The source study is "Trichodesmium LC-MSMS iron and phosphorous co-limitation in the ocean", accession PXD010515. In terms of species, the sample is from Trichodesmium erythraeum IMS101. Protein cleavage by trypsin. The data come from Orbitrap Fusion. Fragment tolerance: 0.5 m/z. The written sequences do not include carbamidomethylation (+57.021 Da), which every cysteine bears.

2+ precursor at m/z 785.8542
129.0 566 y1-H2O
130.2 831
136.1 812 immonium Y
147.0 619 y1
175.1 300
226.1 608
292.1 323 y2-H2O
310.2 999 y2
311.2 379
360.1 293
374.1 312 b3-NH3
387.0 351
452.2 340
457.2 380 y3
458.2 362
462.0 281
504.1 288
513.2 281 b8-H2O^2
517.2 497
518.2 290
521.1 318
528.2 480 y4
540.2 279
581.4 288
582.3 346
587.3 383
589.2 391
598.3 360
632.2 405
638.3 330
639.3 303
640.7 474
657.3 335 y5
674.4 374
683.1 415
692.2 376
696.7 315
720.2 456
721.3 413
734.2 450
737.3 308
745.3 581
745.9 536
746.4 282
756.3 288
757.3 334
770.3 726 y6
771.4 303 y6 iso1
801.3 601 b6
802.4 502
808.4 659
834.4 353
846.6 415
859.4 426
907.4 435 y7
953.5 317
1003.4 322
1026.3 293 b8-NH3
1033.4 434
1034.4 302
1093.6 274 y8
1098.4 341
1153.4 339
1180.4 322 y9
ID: QDM(+15.99)SWHLEAFYK (confidence 99%)
PTMs: oxidation on M3 | Calculated mass: 1569.6922 Da | Matched intensity: 31% | Backbone bonds with an ion: 9 of 11 | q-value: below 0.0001 | Source protein: Carbohydrate-selective porin OprB (Tery_1234, Q116J0) | Location: 589-600 | Organism: Trichodesmium erythraeum | Precursor neutral mass: 1569.694 Da